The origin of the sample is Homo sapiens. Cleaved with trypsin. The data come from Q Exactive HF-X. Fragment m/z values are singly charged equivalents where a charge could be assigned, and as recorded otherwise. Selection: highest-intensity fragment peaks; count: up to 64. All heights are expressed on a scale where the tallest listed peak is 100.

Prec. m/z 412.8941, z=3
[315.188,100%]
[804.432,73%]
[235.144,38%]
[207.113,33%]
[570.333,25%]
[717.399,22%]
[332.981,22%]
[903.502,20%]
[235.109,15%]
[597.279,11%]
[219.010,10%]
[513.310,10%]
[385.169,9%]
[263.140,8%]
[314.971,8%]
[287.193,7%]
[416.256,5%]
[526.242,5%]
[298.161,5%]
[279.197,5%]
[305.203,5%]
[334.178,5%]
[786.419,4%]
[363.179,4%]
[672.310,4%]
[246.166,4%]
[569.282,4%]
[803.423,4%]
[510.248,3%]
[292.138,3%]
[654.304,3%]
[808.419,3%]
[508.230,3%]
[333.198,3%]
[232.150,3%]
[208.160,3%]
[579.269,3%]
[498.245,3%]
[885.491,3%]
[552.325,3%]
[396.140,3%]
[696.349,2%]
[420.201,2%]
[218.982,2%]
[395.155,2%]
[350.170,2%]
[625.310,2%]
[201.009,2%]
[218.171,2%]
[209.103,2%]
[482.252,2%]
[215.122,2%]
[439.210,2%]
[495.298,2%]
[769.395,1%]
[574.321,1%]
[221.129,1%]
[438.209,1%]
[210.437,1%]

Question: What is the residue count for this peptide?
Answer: A total of 12 residues.

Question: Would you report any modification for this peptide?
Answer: Yes, list a SILAC label on K12.

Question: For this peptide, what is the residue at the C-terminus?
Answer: K (lysine).

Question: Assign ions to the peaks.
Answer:
208.160,y2 +GK[+4.0251]
279.197,y3 +A
416.256,y4 +H
513.310,y5 +P
570.333,y6 +G
717.399,y7 +F
804.432,y8 +S
903.502,y9 +V
334.178,b3 +VAY
786.419,y8-H2O
885.491,y9-H2O
350.170,internal YVS
363.179,internal GPHA
439.210,internal FGPH

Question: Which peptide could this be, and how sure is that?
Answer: VAYVSFGPHAGK[+4.0251] (very high)

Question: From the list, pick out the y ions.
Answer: y2, y3, y4, y5, y6, y7, y8 and y9.

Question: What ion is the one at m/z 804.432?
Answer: The ion at m/z 804.432 is y8, corresponding to the last 8 residues (SFGPHAGK), charge 1+.